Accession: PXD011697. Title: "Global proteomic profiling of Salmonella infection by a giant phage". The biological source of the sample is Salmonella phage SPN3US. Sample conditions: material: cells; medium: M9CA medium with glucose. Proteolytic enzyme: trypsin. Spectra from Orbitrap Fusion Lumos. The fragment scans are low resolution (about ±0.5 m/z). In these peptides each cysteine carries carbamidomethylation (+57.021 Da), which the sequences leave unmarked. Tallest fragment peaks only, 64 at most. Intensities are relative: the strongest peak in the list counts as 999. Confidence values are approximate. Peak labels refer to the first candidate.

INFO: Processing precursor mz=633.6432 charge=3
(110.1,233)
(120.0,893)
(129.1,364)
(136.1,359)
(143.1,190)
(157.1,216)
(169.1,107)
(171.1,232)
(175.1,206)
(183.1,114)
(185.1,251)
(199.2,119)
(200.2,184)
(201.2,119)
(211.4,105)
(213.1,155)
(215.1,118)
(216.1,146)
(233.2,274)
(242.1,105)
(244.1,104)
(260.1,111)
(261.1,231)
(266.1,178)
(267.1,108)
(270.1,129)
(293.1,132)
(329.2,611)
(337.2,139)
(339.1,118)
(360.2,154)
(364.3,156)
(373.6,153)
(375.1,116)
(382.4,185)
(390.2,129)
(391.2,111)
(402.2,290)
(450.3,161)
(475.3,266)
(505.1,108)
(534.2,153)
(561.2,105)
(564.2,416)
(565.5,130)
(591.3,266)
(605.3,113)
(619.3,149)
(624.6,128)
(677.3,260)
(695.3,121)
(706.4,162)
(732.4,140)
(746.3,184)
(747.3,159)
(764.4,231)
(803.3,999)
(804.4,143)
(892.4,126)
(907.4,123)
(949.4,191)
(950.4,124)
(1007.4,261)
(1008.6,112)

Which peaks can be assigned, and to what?
Imm-F: 120.0
y1-H2O: 157.1
b3++: 169.1
y1: 175.1
b2: 266.1
y3: 329.2
b3: 337.2
b6++: 339.1
y7++: 402.2
b4: 450.3
b9++: 475.3
b5: 564.2
y5: 591.3
b6: 677.3
y6: 706.4
b7-H2O: 746.3
b7: 764.4
y7: 803.3
y7 13C: 804.4
b8: 892.4
b9: 949.4
y9: 1007.4
y9 13C: 1008.6

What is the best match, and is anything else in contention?
HQAINLSQGFPDFDGPR
Certainty: high, 99%

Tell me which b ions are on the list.
b2, b3, b4, b5, b6, b7, b8 and b9.

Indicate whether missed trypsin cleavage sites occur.
No missed sites.

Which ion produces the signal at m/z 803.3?
The m/z 803.3 peak is y7, meaning the last 7 residues (PDFDGPR), charge 1+.